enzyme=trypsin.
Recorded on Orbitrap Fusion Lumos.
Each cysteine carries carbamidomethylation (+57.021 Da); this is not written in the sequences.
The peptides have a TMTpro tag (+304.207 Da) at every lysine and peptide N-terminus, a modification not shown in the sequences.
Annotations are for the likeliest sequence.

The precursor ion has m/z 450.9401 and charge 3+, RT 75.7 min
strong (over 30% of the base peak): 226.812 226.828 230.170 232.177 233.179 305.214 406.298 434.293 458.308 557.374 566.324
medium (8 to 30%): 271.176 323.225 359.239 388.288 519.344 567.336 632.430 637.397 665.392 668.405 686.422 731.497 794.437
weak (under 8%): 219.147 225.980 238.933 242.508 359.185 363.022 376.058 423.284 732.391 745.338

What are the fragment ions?
359.239: y3, 458.308: y4, 557.374: y5, 686.422: y6, 566.324: b2, 665.392: b3, 794.437: b4, 271.176: y2-NH3, 668.405: y6-H2O, 637.397: a3, 305.214: whole tag

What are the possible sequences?
1. FNVEVVAIR (0.99)

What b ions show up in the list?
b2, b3 and b4.